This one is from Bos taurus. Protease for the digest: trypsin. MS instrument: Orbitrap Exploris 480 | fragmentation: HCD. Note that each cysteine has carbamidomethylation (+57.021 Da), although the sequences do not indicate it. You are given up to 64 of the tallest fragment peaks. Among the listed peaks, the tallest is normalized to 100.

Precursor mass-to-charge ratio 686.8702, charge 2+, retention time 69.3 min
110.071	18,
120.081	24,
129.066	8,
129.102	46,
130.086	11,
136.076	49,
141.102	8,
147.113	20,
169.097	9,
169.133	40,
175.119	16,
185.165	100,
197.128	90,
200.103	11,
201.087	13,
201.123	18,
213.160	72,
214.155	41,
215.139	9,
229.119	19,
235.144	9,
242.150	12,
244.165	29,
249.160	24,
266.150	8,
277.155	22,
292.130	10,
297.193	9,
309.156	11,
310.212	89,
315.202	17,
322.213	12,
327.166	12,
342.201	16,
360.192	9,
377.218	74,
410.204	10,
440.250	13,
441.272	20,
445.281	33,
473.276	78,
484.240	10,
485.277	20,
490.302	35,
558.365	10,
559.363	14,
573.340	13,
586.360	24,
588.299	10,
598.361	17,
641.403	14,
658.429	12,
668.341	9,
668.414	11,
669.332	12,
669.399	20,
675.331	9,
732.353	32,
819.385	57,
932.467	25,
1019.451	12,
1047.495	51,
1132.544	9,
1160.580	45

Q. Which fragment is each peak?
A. 147.113 is y1; 244.165 is y2; 315.202 is y3; 588.299 is y6; 675.331 is y7; 732.353 is y8; 819.385 is y9; 932.467 is y10; 1047.495 is y11; 1160.580 is y12; 213.160 is b2; 441.272 is b4; 129.102 is y1-18; 130.086 is y1-17; 297.193 is y3-18; 484.240 is y5-17; 185.165 is a2; 342.201 is internal IID

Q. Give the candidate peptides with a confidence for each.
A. VIIDLSGSSGEAPK, probability 0.99